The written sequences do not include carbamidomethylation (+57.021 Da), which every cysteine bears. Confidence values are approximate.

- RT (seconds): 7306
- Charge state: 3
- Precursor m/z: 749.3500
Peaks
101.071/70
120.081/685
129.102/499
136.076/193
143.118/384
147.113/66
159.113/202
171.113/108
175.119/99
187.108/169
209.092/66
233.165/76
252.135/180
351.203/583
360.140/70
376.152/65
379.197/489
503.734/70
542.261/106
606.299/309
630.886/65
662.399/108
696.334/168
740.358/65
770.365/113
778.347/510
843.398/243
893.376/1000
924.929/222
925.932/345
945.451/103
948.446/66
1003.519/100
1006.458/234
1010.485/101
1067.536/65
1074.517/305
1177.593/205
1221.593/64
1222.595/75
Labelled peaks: 175.12 = y1, 606.30 = y5, 778.35 = y7, 893.38 = y8, 1006.46 = y9, 503.73 = y9²⁺, 843.40 = y14²⁺, 924.93 = y15²⁺, 209.09 = b2-H2O, 379.20 = b4-H2O, 542.26 = b5-H2O, 1074.52 = b9-H2O, 1221.59 = b10-H2O, 143.12 = int. AV-CO, 171.11 = int. AV, 101.07 = imm. Q, 120.08 = imm. F, 136.08 = imm. Y, 1222.60 = b10-H2O 13C
Interpretation: EPAVYFKEQFLDGDGWTSR picked at isotope +1 [fairly high]
Elemental formula: C103H145N25O32 | Matched intensity: 61% | Backbone bonds with an ion: 7 of 18

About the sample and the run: The sample originates from Homo sapiens. Recorded for this sample: strain: K562; material: cytoplasmic fraction; extract: total protein; method: nanoLC-MS/MS Q Exactive Plus, data-dependent. Tandem mass spectra were obtained by HCD.